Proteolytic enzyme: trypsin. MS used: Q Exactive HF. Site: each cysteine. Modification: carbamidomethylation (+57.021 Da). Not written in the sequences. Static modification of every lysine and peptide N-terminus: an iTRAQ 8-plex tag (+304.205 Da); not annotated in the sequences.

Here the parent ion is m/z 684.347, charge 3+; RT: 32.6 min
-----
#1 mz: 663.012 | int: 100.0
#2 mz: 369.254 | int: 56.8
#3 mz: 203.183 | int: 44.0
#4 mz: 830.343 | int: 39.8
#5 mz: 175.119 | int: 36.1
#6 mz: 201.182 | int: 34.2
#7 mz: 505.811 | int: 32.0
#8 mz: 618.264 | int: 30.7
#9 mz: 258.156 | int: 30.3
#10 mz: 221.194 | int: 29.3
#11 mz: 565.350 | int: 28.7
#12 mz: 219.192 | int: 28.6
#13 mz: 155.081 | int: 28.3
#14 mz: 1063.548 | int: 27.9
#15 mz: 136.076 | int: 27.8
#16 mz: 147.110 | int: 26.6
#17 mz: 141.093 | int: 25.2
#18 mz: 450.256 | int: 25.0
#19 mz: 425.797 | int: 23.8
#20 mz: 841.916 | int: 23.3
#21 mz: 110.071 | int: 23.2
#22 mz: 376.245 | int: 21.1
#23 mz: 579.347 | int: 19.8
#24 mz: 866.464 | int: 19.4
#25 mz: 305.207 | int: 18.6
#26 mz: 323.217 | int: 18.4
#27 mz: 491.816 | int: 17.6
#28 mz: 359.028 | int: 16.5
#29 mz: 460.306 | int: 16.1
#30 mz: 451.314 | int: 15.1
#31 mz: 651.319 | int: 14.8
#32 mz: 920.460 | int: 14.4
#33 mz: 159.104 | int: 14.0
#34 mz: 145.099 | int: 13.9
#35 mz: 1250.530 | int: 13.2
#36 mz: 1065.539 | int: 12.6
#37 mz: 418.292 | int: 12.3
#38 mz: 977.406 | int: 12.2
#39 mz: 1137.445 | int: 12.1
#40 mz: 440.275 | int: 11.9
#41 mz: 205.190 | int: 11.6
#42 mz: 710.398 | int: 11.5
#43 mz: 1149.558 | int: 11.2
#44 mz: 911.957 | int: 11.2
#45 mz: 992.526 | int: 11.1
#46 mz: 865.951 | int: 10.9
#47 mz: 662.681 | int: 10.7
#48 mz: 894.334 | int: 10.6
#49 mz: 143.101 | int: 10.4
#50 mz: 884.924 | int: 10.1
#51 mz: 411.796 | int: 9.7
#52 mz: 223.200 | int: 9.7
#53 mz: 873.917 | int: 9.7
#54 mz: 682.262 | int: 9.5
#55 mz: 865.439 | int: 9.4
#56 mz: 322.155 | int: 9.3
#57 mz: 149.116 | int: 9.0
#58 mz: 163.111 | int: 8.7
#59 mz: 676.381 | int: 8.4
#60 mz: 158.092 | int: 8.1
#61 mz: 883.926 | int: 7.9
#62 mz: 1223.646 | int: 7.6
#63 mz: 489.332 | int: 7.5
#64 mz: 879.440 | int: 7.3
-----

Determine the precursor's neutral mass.
2050.019 Da, from (m/z − 1.00728) × 3.

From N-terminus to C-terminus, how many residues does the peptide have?
Number of residues: 11.

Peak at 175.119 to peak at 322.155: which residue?
A gap of 147.036 fits methionine (M) with oxidation, residue mass 147.035.

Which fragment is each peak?
158.092 -> y1-NH3; 175.119 -> y1; 258.156 -> y2-CH4SO; 322.155 -> y2; 369.254 -> b1++; 425.797 -> b2++; 505.811 -> b3++; 579.347 -> b4++; 618.264 -> y5-CH4SO; 663.012 -> prec-CH4SO+++; 676.381 -> b6-H2O++; 682.262 -> y5; 830.343 -> y7-CH4SO; 865.439 -> b9++; 894.334 -> y7; 977.406 -> y8-CH4SO

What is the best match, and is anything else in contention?
KLCFPDCAEM(+15.99)R
Probability: 0.99